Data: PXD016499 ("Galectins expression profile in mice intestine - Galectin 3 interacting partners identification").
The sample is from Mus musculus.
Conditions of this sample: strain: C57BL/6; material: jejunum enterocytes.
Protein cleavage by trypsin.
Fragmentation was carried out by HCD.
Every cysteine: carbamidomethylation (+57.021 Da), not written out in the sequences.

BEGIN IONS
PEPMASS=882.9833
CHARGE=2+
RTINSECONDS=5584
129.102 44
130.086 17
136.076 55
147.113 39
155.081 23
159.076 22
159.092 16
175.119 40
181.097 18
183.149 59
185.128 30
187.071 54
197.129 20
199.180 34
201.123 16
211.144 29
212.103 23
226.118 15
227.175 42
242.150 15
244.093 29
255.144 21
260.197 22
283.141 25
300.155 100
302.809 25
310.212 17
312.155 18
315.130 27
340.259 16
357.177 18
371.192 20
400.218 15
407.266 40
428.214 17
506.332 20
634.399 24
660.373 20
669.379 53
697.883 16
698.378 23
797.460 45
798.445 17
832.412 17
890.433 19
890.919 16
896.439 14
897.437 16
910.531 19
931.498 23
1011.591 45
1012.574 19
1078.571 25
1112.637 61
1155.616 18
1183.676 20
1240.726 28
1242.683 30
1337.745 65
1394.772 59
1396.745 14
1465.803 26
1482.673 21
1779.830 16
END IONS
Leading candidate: DALAGPGATTLYQVFIK (99%)
PTMs: none
Monoisotopic mass: 1763.9458 Da
Mass error: +3.5 ppm
Share of listed intensity explained: 58%
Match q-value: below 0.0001
Protein's organism: Mus musculus
Neutral mass: 1763.952 Da
Ions assigned: b3 (300.155), y12 (1337.745), y9 (1112.637), y13 (1394.772), Y immonium (136.076), b2 (187.071), y12²⁺ (669.379), y8 (1011.591), y6 (797.460), y1-H2O (129.102), y3 (407.266), y1 (147.113), int(AL) (185.128), y14 (1465.803), int(AGPG) (283.141), y5 (634.399), int(GP) (155.081), int(GPG) (212.103), y2 (260.197), a2 (159.076), y12-H2O²⁺ (660.373), y4 (506.332), y10 (1183.676), b4 (371.192), y7 (910.531), y1-NH3 (130.086), b5 (428.214), y13²⁺ (697.883), a5 (400.218), int(LAG) (242.150), int(AGP) (226.118)